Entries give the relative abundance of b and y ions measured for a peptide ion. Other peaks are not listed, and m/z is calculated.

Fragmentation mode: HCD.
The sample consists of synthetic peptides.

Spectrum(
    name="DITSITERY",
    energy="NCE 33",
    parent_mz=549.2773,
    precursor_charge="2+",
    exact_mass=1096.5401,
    peaks={182.081: (14, "y1+"), 229.118: (28, "b2+"), 330.166: (7, "b3+"), 338.182: (6, "y2+"), 467.225: (7, "y3+"), 568.273: (49, "y4+"), 681.357: (30, "y5+"), 768.389: (53, "y6+"), 869.436: (100, "y7+"), 916.473: (2, "b8+")}
)

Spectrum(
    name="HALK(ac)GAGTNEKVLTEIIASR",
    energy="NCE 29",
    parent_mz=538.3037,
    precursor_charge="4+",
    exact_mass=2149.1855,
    peaks={175.119: (7, "y1+"), 209.103: (11, "b2+"), 223.640: (13, "y4++"), 246.650: (6, "b4++"), 262.151: (15, "y2+"), 275.161: (9, "b5++"), 280.182: (5, "y5++"), 310.679: (5, "b6++"), 322.187: (6, "b3+"), 333.188: (87, "y3+"), 389.714: (4, "b8++"), 446.272: (100, "y4+"), 492.293: (13, "b4+"), 549.314: (22, "b5+"), 559.356: (31, "y5+"), 565.351: (1, "y10++"), 575.304: (1, "b11++"), 620.352: (14, "b6+"), 624.838: (19, "b12++"), 677.373: (7, "b7+"), 681.380: (15, "b13++"), 686.893: (5, "y12++"), 688.399: (14, "y6+"), 731.904: (3, "b14++"), 737.417: (4, "y13++"), 765.928: (16, "y14++"), 778.421: (12, "b8+"), 789.446: (10, "y7+"), 796.426: (28, "b15++"), 801.446: (3, "y15++"), 829.957: (2, "y16++"), 852.968: (10, "b16++"), 892.464: (5, "b9+"), 902.531: (6, "y8+"), 1001.599: (4, "y9+"), 1021.506: (10, "b10+")}
)

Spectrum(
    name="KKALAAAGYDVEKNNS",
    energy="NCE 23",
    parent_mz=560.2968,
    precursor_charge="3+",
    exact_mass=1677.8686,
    peaks={106.050: (12, "y1+"), 129.102: (6, "b2++"), 220.093: (7, "y2+"), 257.197: (2, "b2+"), 292.200: (6, "b6++"), 327.719: (18, "b7++"), 334.136: (3, "y3+"), 345.674: (17, "y6++"), 356.229: (15, "b8++"), 403.188: (9, "y7++"), 437.761: (58, "b9++"), 441.318: (3, "b4+"), 462.231: (20, "y4+"), 484.720: (17, "y8++"), 495.274: (100, "b10++"), 512.355: (9, "b5+"), 513.230: (8, "y9++"), 544.809: (69, "b11++"), 548.749: (5, "y10++"), 583.393: (17, "b6+"), 591.273: (62, "y5+"), 609.330: (20, "b12++"), 654.430: (20, "b7+"), 673.377: (5, "b13++"), 690.342: (29, "y6+"), 711.451: (22, "b8+"), 730.399: (14, "b14++"), 775.894: (2, "y15++"), 787.420: (21, "b15++"), 805.369: (41, "y7+"), 874.515: (8, "b9+"), 968.432: (5, "y8+"), 989.541: (9, "b10+"), 1025.453: (7, "y9+"), 1096.491: (2, "y10+")}
)

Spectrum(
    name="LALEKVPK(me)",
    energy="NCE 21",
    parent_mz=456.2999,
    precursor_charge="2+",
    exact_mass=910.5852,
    peaks={161.128: (4, "y1+"), 185.128: (37, "b2+"), 258.181: (20, "y2+"), 298.213: (8, "b3+"), 357.250: (12, "y3+"), 364.239: (100, "y6++"), 399.758: (60, "y7++"), 427.255: (10, "b4+"), 485.345: (25, "y4+"), 555.350: (4, "b5+"), 614.387: (36, "y5+"), 654.419: (17, "b6+"), 727.471: (52, "y6+"), 751.471: (1, "b7+"), 798.508: (11, "y7+")}
)

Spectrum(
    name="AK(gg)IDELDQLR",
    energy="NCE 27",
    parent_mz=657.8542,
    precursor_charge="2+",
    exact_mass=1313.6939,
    peaks={175.119: (5, "y1+"), 288.203: (4, "y2+"), 314.182: (32, "b2+"), 416.262: (10, "y3+"), 427.266: (20, "b3+"), 531.289: (13, "y4+"), 542.293: (5, "b4+"), 622.336: (18, "y9++"), 644.373: (15, "y5+"), 671.336: (4, "b5+"), 773.415: (16, "y6+"), 784.420: (3, "b6+"), 888.442: (63, "y7+"), 899.447: (2, "b7+"), 1001.526: (100, "y8+"), 1027.505: (1, "b8+"), 1140.589: (2, "b9+")}
)

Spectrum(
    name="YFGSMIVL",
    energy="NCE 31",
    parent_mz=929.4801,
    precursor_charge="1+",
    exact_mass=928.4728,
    peaks={231.170: (28, "y2+"), 311.139: (95, "b2+"), 368.160: (62, "b3+"), 455.193: (91, "b4+"), 586.233: (100, "b5+"), 699.317: (51, "b6+")}
)

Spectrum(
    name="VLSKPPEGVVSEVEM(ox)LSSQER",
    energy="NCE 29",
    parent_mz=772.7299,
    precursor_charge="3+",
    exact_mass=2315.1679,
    peaks={175.119: (25, "y1+"), 213.160: (37, "b2+"), 304.162: (19, "y2+"), 428.287: (6, "b4+"), 432.220: (13, "y3+"), 433.705: (7, "y7++"), 454.266: (9, "b9++"), 503.800: (8, "b10++"), 519.252: (60, "y4+"), 547.316: (16, "b11++"), 606.284: (100, "y5+"), 611.838: (5, "b12++"), 719.368: (57, "y6+"), 799.411: (6, "b15++"), 808.456: (19, "b8+"), 866.404: (43, "y7+"), 907.525: (53, "b9+"), 944.951: (31, "y17++"), 995.446: (82, "y8+"), 1006.593: (32, "b10+"), 1052.515: (23, "y19++"), 1093.625: (9, "b11+"), 1094.515: (31, "y9+"), 1222.668: (25, "b12+"), 1310.589: (24, "y11+")}
)

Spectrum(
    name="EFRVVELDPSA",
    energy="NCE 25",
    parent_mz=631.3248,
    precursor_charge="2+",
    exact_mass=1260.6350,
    peaks={177.087: (4, "y2+"), 274.140: (65, "y3+"), 389.167: (10, "y4+"), 494.759: (4, "b8++"), 543.285: (5, "b9++"), 586.801: (3, "b10++"), 631.356: (9, "b5+"), 760.399: (7, "b6+"), 873.483: (19, "b7+"), 988.510: (100, "b8+")}
)

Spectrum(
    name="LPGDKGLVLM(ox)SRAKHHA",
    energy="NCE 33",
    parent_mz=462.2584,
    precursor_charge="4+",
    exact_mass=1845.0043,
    peaks={211.144: (2, "b2+"), 227.114: (41, "y2+"), 284.658: (3, "b6++"), 356.191: (2, "y9+++"), 364.173: (8, "y3+"), 389.213: (1, "y10+++"), 403.723: (3, "y7++"), 477.240: (5, "y8++"), 488.614: (7, "y13+++"), 494.954: (2, "b14+++"), 511.287: (2, "b5+"), 526.956: (3, "y14+++"), 533.782: (20, "y9++"), 545.963: (30, "y15+++"), 568.309: (5, "b6+"), 578.314: (100, "y16+++"), 583.317: (20, "y10++"), 586.326: (1, "b16+++"), 639.859: (6, "y11++"), 668.369: (27, "y12++"), 681.393: (2, "b7+"), 732.417: (6, "y13++"), 741.927: (1, "b14++"), 789.930: (3, "y14++"), 806.438: (1, "y7+"), 818.441: (6, "y15++")}
)

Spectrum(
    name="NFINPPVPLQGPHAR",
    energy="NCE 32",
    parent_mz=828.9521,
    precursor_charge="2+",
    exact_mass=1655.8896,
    peaks={175.119: (6, "y1+"), 262.119: (38, "b2+"), 375.203: (27, "b3+"), 438.246: (12, "y8++"), 489.246: (5, "b4+"), 537.289: (7, "y5+"), 584.833: (94, "y11++"), 641.854: (5, "y12++"), 665.348: (2, "y6+"), 875.485: (54, "y8+"), 1071.606: (34, "y10+"), 1168.659: (100, "y11+"), 1282.702: (30, "y12+"), 1395.786: (2, "y13+")}
)